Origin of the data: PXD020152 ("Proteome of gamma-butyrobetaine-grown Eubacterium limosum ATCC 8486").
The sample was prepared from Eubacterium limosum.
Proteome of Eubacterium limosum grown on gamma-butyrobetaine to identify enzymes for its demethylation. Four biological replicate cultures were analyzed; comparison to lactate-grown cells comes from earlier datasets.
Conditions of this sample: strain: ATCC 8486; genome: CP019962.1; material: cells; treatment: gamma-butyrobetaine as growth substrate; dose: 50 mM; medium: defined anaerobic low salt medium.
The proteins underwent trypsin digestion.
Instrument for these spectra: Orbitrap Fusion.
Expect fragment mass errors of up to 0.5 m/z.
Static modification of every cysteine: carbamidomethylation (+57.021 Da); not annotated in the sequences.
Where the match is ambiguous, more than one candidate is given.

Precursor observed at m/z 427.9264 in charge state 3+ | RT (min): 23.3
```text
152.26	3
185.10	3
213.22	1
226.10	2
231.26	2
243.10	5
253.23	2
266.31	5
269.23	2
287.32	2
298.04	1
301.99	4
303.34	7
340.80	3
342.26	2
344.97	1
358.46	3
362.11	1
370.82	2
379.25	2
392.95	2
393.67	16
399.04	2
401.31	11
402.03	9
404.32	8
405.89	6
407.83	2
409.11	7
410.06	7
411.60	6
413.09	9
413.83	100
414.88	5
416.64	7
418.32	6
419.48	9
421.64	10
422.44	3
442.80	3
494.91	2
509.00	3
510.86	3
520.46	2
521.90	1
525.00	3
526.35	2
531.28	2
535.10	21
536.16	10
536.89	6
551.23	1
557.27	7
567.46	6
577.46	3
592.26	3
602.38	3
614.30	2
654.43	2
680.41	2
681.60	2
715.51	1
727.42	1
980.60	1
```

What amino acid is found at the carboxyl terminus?
It is arginine (R).

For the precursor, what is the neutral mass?
In daltons, 1280.757, from (m/z − 1.00728) × 3.

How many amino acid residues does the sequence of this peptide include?
The peptide has 11 residues.

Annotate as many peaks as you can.
  303.34 y2+
  152.26 y2++
  418.32 y3+
  531.28 y4+
  266.31 y4++
  602.38 y5+
  301.99 y5++
  358.46 y6++
  393.67 y7++
  567.46 b5+
  340.80 b6++
  401.31 y3-NH3+

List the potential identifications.
LREPALALDKR 0.99

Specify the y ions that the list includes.
y2, y3, y4, y5, y6 and y7.

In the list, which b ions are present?
b5 and b6.